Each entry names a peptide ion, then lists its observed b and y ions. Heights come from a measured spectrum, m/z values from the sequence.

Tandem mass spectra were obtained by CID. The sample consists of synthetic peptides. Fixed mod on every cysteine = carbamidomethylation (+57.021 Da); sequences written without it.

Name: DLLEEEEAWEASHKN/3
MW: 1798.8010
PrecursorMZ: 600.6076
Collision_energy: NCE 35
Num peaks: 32
199.611 3 y3 2+
229.118 132 b2
243.127 11 y4 2+
261.156 2 y2
342.202 56 b3
343.167 12 y6 2+
398.215 2 y3
436.206 4 y7 2+
471.245 27 b4
485.247 7 y4
536.246 13 y9 2+
556.284 26 y5
600.288 1 b5
600.768 1 y10 2+
665.289 210 y11 2+
685.326 5 y6
729.810 460 y12 2+
770.334 7 b13 2+
786.352 999 y13 2+
834.381 25 b14 2+
842.894 3 y14 2+
858.373 2 b7
871.406 2 y7
929.410 2 b8
942.443 2 y8
1071.485 1 y9
1115.489 1 b9
1200.528 1 y10
1244.532 1 b10
1315.569 1 b11
1329.571 1 y11
1402.601 1 b12

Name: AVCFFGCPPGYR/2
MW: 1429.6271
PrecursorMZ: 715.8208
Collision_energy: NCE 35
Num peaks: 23
331.143 92 b3
338.182 15 y2
375.174 2 y6 2+
395.204 11 y3
403.684 1 y7 2+
477.219 3 y8 2+
478.212 57 b4
492.257 58 y4
589.309 999 y5
625.280 216 b5
630.768 534 y10 2+
680.302 12 y11 2+
682.302 110 b6
749.340 165 y6
806.361 473 y7
842.332 679 b7
939.385 43 b8
953.430 297 y8
1036.438 11 b9
1093.459 19 b10
1100.498 189 y9
1256.523 46 b11
1260.529 36 y10

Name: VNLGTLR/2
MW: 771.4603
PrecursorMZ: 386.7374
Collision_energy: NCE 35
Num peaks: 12
175.119 47 y1
214.119 629 b2
280.182 42 y5 2+
288.203 52 y2
327.203 364 b3
337.203 27 y6 2+
389.251 2 y3
446.272 833 y4
485.272 8 b5
559.356 999 y5
598.356 9 b6
673.399 115 y6

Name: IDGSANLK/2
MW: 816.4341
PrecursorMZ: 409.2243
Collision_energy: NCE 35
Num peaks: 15
147.113 14 y1
229.118 427 b2
260.197 13 y2
286.140 18 b3
295.169 3 y6 2+
352.682 2 y7 2+
373.172 16 b4
374.240 25 y3
444.209 5 b5
445.277 94 y4
532.309 34 y5
558.252 4 b6
589.330 999 y6
671.336 8 b7
704.357 359 y7

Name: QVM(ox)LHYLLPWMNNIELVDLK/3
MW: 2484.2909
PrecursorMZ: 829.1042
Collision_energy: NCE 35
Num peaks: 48
260.197 26 y2
294.192 1 y5 2+
313.160 1 b5 2+
358.713 5 y6 2+
375.170 91 b3
375.224 91 y3
394.692 5 b6 2+
415.255 5 y7 2+
451.234 14 b7 2+
472.277 4 y8 2+
474.292 25 y4
488.254 2 b4
507.776 28 b8 2+
529.298 24 y9 2+
556.302 43 b9 2+
587.376 42 y5
594.818 23 y10 2+
625.313 8 b5
649.342 81 b10 2+
714.862 120 b11 2+
716.419 144 y6
736.384 999 y12 2+
771.883 28 b12 2+
788.376 14 b6
792.926 105 y13 2+
829.503 1 y7
849.468 4 y14 2+
885.447 110 b14 2+
901.460 51 b7
931.000 4 y15 2+
943.546 51 y8
949.968 14 b15 2+
999.529 27 y16 2+
1006.510 56 b16 2+
1014.544 458 b8
1056.044 187 b17 2+
1056.072 187 y17 2+
1057.589 259 y9
1111.597 4 b9
1129.589 17 y18 2+
1170.100 39 b19 2+
1188.629 63 y10
1297.676 14 b10
1374.709 16 y11
1428.717 1 b11
1471.761 57 y12
1584.845 4 y13
1697.929 1 y14

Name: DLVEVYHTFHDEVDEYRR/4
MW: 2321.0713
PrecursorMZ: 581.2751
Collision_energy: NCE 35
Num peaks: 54
166.114 1 y2 2+
175.119 3 y1
229.118 195 b2
247.645 69 y3 2+
312.167 76 y4 2+
322.826 1 y7 3+
328.187 64 b3
331.220 2 y2
361.168 1 y8 3+
406.855 10 y9 3+
419.214 17 y6 2+
455.878 6 y10 3+
457.229 27 b4
483.736 26 y7 2+
489.560 28 y11 3+
494.283 3 y3
495.893 6 b12 3+
535.246 82 y12 3+
541.249 14 y8 2+
552.772 47 b9 2+
556.298 23 b5
589.601 30 y13 3+
609.779 31 y9 2+
610.272 31 b15 3+
621.301 6 b10 2+
623.326 389 y4
665.638 999 y15 3+
678.815 5 b11 2+
683.313 33 y10 2+
716.660 6 b17 3+
719.361 5 b6
733.837 82 y11 2+
736.355 13 y17 3+
738.353 2 y5
743.336 7 b12 2+
792.870 2 b13 2+
802.366 29 y12 2+
837.421 1 y6
850.384 55 b14 2+
856.420 8 b7
883.898 37 y13 2+
914.905 63 b15 2+
933.432 29 y14 2+
957.468 1 b8
966.464 1 y7
996.437 1 b16 2+
997.953 1 y15 2+
1081.491 1 y8
1104.536 1 b9
1241.595 1 b10
1356.622 1 b11
1365.618 1 y10
1584.733 1 b13
1603.725 1 y12

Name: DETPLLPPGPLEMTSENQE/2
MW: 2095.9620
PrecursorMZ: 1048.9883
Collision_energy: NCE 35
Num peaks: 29
346.124 14 b3
390.162 11 y3
443.177 2 b4
519.205 5 y4
556.261 23 b5
606.237 13 y5
669.345 596 b6
707.284 11 y6
766.398 14 b7
838.325 21 y7
863.451 15 b8
920.472 16 b9
1017.525 41 b10
1080.451 7 y9
1130.609 12 b11
1177.504 12 y10
1234.526 17 y11
1259.652 9 b12
1331.578 12 y12
1390.692 12 b13
1428.631 999 y13
1491.740 11 b14
1541.715 26 y14
1578.772 4 b15
1654.799 7 y15
1707.815 25 b16
1751.852 21 y16
1821.858 7 b17
1852.900 1 y17

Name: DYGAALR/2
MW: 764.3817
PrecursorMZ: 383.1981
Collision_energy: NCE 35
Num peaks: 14
175.119 24 y1
215.642 7 y4 2+
244.153 3 y5 2+
279.098 479 b2
288.203 44 y2
325.685 20 y6 2+
336.119 64 b3
359.240 191 y3
407.156 112 b4
430.277 74 y4
478.193 22 b5
487.299 999 y5
591.277 19 b6
650.362 1 y6

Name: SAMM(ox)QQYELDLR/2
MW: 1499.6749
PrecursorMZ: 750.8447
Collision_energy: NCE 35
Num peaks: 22
288.203 347 y2
290.117 31 b3
403.230 275 y3
437.152 94 b4
516.314 318 y4
565.211 123 b5
606.290 333 y9 2+
645.357 360 y5
671.810 999 y10 2+
693.269 211 b6
707.329 260 y11 2+
808.420 474 y6
856.333 121 b7
936.479 338 y7
985.375 153 b8
1064.537 363 y8
1098.459 211 b9
1211.573 159 y9
1213.486 196 b10
1326.570 88 b11
1342.613 13 y10
1413.650 2 y11

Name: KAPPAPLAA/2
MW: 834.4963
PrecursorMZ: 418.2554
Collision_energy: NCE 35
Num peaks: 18
161.092 63 y2
200.139 63 b2
233.145 3 b5 2+
274.176 2 y3
281.671 31 b6 2+
297.192 17 b3
338.213 118 b7 2+
371.229 155 y4
373.732 999 b8 2+
394.245 14 b4
442.266 7 y5
465.282 167 b5
539.319 37 y6
562.335 8 b6
636.372 154 y7
675.419 199 b7
707.409 2 y8
746.456 79 b8

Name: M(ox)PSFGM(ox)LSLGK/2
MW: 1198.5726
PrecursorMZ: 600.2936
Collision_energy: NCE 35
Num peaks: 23
204.134 156 y2
245.095 429 b2
259.171 2 y5 2+
317.218 222 y3
332.127 105 b3
361.199 17 y7 2+
404.250 533 y4
434.733 34 y8 2+
478.250 150 y9 2+
479.196 157 b4
517.334 377 y5
526.776 316 y10 2+
536.217 443 b5
664.370 118 y6
683.253 37 b6
721.391 999 y7
796.337 105 b7
868.460 595 y8
883.369 62 b8
955.492 918 y9
996.453 134 b9
1052.544 243 y10
1053.474 163 b10

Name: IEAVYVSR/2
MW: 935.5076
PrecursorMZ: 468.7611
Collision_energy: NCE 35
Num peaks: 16
175.119 9 y1
243.134 431 b2
262.151 47 y2
312.179 5 y5 2+
314.171 170 b3
347.698 9 y6 2+
361.219 94 y3
412.219 16 y7 2+
413.239 189 b4
524.283 454 y4
576.303 49 b5
623.351 170 y5
675.371 26 b6
694.388 999 y6
762.403 8 b7
823.431 68 y7